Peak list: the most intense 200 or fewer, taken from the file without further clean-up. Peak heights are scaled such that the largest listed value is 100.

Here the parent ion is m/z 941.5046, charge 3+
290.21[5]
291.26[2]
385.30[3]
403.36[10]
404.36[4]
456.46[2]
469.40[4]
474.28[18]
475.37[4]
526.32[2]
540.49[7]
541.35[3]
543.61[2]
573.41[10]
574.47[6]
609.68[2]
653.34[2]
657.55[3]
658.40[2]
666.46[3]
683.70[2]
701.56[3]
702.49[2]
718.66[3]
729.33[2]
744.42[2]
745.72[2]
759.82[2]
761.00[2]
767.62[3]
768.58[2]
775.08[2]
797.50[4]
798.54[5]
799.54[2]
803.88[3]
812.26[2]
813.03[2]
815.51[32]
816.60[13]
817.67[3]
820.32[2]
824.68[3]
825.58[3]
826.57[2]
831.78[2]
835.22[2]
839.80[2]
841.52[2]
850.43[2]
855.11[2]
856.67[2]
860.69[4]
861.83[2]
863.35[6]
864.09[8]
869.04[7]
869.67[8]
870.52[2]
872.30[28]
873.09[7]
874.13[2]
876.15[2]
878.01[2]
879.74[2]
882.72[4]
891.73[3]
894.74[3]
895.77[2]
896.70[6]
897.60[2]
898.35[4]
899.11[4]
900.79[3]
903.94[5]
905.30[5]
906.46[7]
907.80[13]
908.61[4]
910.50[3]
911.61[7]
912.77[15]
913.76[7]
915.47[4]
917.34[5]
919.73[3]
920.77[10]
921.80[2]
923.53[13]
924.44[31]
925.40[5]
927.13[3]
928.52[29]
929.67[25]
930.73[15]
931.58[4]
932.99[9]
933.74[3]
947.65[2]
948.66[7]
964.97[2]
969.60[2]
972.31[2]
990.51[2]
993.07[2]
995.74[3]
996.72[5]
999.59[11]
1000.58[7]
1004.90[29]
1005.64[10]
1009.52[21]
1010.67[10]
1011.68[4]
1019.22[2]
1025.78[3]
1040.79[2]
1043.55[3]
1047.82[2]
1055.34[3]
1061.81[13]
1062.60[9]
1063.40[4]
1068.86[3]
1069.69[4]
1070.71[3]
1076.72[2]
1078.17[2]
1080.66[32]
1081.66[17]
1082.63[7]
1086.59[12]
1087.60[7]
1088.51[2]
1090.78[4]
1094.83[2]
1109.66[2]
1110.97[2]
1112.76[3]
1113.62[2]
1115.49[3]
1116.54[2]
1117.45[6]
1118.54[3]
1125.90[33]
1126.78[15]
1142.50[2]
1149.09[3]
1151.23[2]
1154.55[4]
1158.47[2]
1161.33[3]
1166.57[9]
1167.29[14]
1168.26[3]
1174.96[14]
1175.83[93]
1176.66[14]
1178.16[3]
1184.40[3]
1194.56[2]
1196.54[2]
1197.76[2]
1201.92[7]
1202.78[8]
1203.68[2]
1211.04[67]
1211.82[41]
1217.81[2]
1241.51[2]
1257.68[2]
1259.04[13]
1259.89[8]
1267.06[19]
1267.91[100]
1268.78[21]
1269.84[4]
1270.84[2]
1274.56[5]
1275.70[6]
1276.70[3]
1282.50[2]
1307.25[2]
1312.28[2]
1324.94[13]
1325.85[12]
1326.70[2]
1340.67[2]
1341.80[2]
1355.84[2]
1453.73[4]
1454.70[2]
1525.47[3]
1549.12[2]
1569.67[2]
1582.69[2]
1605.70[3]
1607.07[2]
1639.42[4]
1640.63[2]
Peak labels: {"290.21": "y2+ +DR", "403.36": "y3+ +I", "474.28": "y4+ +A", "573.41": "y5+ +V", "815.51": "y7+ +NQ", "928.52": "y8+ +L", "999.59": "y9+ +A", "1086.59": "y10+ +S", "872.30": "y16++", "907.80": "y17++ +A", "1009.52": "b9+", "1080.66": "b10+ +A", "912.77": "b17++", "1004.90": "b19++ +AL", "1061.81": "b20++ +N", "1125.90": "b21++ +Q", "1174.96": "b22++ +V", "1211.04": "b23++ +A", "1267.06": "b24++ +I", "1324.94": "b25++ +D", "910.50": "y8-H2O+", "475.37": "y4+ iso1", "816.60": "y7+ iso1", "1000.58": "y9+ iso1", "1010.67": "b9+ iso1", "1081.66": "b10+ iso1", "1087.60": "y10+ iso1"}
Shortlist:
1) AIENIKNIIAPELEGMSALNQVAIDR, 0.99
Molecular formula: C122H208N34O40S; Precursor error: -3.1 ppm; Matched intensity: 34%; Bond coverage: 12 of 25; Source protein: Enolase (eno, O51312); Protein positions: 68-93; Order not shown by the fragments: A1-I9, P11-M16

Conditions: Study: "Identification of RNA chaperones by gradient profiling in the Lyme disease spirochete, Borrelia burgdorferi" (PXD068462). The sample analysed here came from Borreliella burgdorferi. The sample: run type: fraction series; strain: B31-5A4; material: cell lysate; medium: BSK-II medium; extract: glycerol gradient 10-40% fraction; fraction: fraction 7. Cleavage enzyme: trypsin. MS/MS on LTQ Orbitrap Velos, fragmentation by CID. Fragment m/z values are accurate only to about 0.5.